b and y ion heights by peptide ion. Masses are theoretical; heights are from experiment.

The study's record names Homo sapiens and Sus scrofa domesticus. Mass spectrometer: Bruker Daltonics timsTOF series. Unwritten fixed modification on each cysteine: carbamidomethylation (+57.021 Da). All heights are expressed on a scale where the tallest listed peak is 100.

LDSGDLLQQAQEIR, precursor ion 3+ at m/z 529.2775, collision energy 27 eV
308.67:59.6% y5++|373.17:95.5% b4|417.25:77.5% y3|488.20:85.4% b5|545.30:56.2% y4|
601.28:100.0% b6|616.34:60.7% y5|714.37:25.9% b7|744.40:55.1% y6|842.43:28.1% b8|
872.46:70.8% y7|985.54:30.3% y8

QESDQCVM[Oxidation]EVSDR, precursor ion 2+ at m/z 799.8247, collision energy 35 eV
258.11:49.6% b2|377.18:100.0% y3|460.17:56.6% b4|476.25:34.1% y4|588.23:27.1% b5|
605.29:46.5% y5|752.32:24.8% y6|851.39:30.2% y7|1011.42:34.1% y8|1139.48:16.3% y9|
1222.47:58.2% b10|1341.54:37.2% y11

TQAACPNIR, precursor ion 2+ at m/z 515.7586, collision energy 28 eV
230.11:50.3% b2|301.15:100.0% b3|499.30:64.2% y4|659.33:52.0% y5|730.37:38.2% y6|
801.40:43.4% y7

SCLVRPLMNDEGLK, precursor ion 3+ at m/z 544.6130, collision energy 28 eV
248.07:26.6% b2|317.22:31.7% y3|357.19:29.0% b6++|361.15:18.1% b3|508.76:14.3% y9++|
561.29:19.1% y5|586.81:66.9% y10++|616.32:15.7% b5|636.34:56.0% y11++|658.31:3.8% b11++|
675.33:26.3% y6|692.88:100.0% y12++|772.90:11.6% y13++|806.37:16.0% y7|826.46:30.0% b7|
919.46:11.9% y8|957.50:16.0% b8|1016.51:10.9% y9

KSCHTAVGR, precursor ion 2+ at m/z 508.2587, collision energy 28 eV
402.25:98.2% y4|503.29:69.6% y5|513.22:19.6% b4|640.35:73.2% y6|800.38:57.1% y7|
887.42:100.0% y8

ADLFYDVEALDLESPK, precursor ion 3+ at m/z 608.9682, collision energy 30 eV
331.20:75.7% y3|460.24:92.9% y4|573.32:74.3% y5|610.29:100.0% b5|688.35:44.3% y6|
725.31:60.0% b6|801.44:84.3% y7|824.38:48.6% b7|872.47:67.1% y8

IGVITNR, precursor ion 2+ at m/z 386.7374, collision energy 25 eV
270.18:34.6% b3|289.16:15.8% y2|383.27:15.8% b4|390.21:32.9% y3|503.29:100.0% y4|
602.36:40.6% y5|659.38:90.2% y6

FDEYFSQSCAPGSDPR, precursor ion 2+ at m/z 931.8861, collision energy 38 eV
272.17:59.5% y2|387.20:41.4% y3|392.15:83.8% b3|474.23:48.7% y4|531.25:53.2% y5|
555.21:19.8% b4|628.30:100.0% y6|699.34:48.7% y7|702.28:66.7% b5|859.37:39.6% y8|
917.37:40.6% b7|946.40:37.8% y9|1004.40:64.0% b8|1074.46:45.9% y10|1161.50:26.1% y11|
1164.43:61.3% b9|1235.47:91.0% b10|1591.60:8.1% b14